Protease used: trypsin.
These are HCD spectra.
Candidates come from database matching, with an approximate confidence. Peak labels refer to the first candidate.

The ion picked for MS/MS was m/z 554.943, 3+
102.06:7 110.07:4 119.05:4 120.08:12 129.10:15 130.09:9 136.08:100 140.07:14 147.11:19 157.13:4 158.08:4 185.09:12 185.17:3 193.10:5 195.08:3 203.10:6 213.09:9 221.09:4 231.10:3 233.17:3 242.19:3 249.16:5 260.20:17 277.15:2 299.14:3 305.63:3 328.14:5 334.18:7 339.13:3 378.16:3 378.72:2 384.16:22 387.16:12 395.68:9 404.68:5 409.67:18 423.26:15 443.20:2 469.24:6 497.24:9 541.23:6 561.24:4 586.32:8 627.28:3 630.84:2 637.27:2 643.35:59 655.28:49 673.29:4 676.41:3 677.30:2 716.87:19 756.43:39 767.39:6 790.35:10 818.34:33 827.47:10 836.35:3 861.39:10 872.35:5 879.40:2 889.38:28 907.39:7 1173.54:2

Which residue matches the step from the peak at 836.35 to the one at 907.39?
gap=71.04; residue=alanine (A); residue mass=71.04

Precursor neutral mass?
(m/z − 1.00728) × 3 = 1661.807 Da.

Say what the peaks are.
  102.06 a1
  129.10 y1-H2O
  130.09 y1-NH3
  136.08 imm. Y
  147.11 y1
  193.10 internal-GY-CO
  203.10 a2
  213.09 b2-H2O
  221.09 internal-GY
  231.10 b2
  242.19 y2-H2O
  249.16 internal-YL-CO
  260.20 y2
  277.15 internal-YL
  328.14 b6-H2O++
  334.18 internal-IGY
  378.72 y6++
  384.16 internal-GYY
  409.67 b7-H2O++
  423.26 y3
  443.20 internal-GDRN
  497.24 internal-IGYY
  541.23 b5-H2O
  586.32 y4
  630.84 y10++
  643.35 y5
  655.28 b6-H2O
  673.29 b6
  716.87 y12++
  756.43 y6
  767.39 y13++
  818.34 b7-H2O
  827.47 y7
  836.35 b7
  879.40 a8
  889.38 b8-H2O
  907.39 b8

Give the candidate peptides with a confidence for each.
* ETGDRNYAIGYYLK, probability 99%

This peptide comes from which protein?
Glutaminase liver isoform, mitochondrial (GLS2, Q9UI32), residues 316 to 329.